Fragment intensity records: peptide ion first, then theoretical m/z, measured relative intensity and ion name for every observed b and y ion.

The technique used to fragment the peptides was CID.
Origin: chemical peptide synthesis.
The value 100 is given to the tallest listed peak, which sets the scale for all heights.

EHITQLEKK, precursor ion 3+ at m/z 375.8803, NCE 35
138.108 29 y2^2
275.208 29 y2
361.695 29 b6^2
404.250 14 y3
430.266 100 y7^2
481.241 29 b4
490.264 29 b8^2
517.334 14 y4

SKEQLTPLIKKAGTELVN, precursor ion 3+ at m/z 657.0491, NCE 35
216.134 6 b2
232.129 4 y2
344.187 3 b6^2
345.213 6 y3
392.714 5 b7^2
449.256 6 b8^2
473.235 3 b4
474.256 1 y4
480.280 2 y9^2
505.798 7 b9^2
536.822 2 y10^2
569.845 5 b10^2
575.304 4 y5
586.320 9 b5
593.364 1 y11^2
632.325 2 y6
633.893 14 b11^2
641.890 11 y12^2
669.411 13 b12^2
687.367 22 b6
692.414 9 y13^2
697.922 5 b13^2
703.362 2 y7
748.446 6 b14^2
748.956 13 y14^2
784.420 2 b7
812.967 23 b15^2
831.457 7 y8
869.509 100 b16^2
877.507 97 y16^2
897.504 22 b8
919.043 77 b17^2
941.554 6 y17^2
959.552 4 y9
1010.588 12 b9
1072.636 1 y10
1138.683 2 b10
1266.778 1 b11
1282.773 2 y12

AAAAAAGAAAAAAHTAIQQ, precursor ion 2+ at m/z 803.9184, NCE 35
275.135 15 y2
388.219 12 y3
427.230 1 b6
459.256 1 y4
484.251 2 b7
555.289 4 b8
560.304 5 y5
574.794 7 b15^2
610.313 27 b16^2
626.326 6 b9
661.844 1 y15^2
666.855 39 b17^2
697.363 22 y6
730.884 24 b18^2
768.400 32 y7
839.437 25 y8
910.474 23 y9
981.511 6 y10
1047.533 9 b14
1052.548 3 y11
1123.585 3 y12
1148.581 7 b15
1180.607 2 y13
1219.618 45 b16
1332.702 100 b17
1460.760 14 b18

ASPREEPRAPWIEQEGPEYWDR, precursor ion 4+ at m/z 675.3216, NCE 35
290.146 5 y2
320.148 2 y4^2
426.551 2 b11^3
433.196 43 y6^2
462.238 51 b8^2
464.246 3 b12^3
476.225 20 y3
497.757 5 b9^2
507.260 23 b13^3
526.228 5 y8^2
541.273 2 b5
549.946 23 b14^3
590.257 15 y9^2
592.960 85 b15^3
611.967 79 b16^3
639.289 39 y4
644.318 2 b17^3
654.778 3 y10^2
687.333 13 b18^3
695.865 93 b12^2
741.687 22 b19^3
760.386 100 b13^2
768.331 7 y5
804.360 15 y12^2
824.416 46 b14^2
842.056 2 b21^3
847.403 2 y20^3
852.886 1 y13^2
865.384 49 y6
876.414 5 y21^3
888.937 73 b15^2
917.448 82 b16^2
922.405 43 y7
923.469 23 b8
1030.495 11 b18^2
1051.448 12 y8
1112.027 4 b19^2
1179.506 3 y9